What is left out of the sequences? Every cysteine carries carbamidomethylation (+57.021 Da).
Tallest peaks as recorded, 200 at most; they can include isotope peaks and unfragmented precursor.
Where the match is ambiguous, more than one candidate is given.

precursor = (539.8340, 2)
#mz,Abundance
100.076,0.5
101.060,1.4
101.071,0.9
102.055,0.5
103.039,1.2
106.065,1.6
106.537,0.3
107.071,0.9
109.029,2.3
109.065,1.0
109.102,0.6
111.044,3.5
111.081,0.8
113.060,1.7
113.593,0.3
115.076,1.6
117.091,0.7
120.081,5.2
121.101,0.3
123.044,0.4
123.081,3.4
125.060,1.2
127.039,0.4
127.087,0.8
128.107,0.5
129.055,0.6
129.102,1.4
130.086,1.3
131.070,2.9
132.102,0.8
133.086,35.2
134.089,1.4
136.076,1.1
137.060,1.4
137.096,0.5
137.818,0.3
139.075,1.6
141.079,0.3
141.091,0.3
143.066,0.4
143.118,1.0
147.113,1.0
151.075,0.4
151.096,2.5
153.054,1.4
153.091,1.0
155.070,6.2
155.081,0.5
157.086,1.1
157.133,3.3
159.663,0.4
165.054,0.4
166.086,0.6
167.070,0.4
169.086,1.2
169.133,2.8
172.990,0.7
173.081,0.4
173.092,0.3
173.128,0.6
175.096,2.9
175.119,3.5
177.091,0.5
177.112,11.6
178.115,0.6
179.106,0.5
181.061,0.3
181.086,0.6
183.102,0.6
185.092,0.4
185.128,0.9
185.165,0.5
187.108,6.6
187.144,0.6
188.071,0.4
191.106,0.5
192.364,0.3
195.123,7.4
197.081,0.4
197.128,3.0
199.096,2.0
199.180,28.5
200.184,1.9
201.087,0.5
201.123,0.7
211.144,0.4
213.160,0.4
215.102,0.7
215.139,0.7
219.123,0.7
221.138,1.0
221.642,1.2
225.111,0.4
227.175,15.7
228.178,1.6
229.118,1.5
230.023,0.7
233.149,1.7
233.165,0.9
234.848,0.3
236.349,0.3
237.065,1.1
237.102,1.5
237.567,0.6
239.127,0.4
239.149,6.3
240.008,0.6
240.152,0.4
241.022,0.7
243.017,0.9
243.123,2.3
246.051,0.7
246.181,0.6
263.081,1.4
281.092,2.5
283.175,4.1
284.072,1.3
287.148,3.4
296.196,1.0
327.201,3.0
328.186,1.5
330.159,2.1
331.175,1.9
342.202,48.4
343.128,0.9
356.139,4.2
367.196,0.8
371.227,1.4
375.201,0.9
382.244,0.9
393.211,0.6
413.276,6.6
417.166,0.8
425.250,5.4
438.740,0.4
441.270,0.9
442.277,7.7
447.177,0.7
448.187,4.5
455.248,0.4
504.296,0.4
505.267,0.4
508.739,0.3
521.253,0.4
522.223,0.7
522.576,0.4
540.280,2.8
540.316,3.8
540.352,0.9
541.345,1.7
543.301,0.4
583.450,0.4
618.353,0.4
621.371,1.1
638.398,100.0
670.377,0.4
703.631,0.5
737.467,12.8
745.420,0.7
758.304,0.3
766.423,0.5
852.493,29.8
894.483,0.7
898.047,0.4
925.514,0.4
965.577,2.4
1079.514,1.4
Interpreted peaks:
* 175.12 = y1
* 442.28 = y4
* 638.40 = y6
* 737.47 = y7
* 852.49 = y8
* 965.58 = y9
* 227.18 = b2
* 342.20 = b3
* 441.27 = b4
* 425.25 = y4-NH3
* 621.37 = y6-NH3
* 199.18 = a2
* 413.28 = a4
* 169.13 = internal VP-CO
* 187.11 = internal DV-CO
* 197.13 = internal VP
* 201.12 = internal LD-CO
* 215.10 = internal DV
* 229.12 = internal LD
* 296.20 = internal VPV
* 328.19 = internal LDV
* 200.18 = a2 M+1
* 228.18 = b2 M+1
Suggested sequence: LLDVPVPVAR, probability 0.99
PTMs: none; Chemical formula: C50H87N13O13; Monoisotopic mass: 1077.6546 Da; Protein's organism: Homo sapiens; Observed mass: 1077.653 Da; Cleavage: one end was not made by the enzyme; Order not fixed by the main ion series: P5-V6, P7-A9

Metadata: The material is from Homo sapiens. Cleavage enzyme: trypsin. Acquisition instrument: Q Exactive HF. Multiply charged fragments may be listed at their singly charged m/z, since the data were charge-deconvoluted.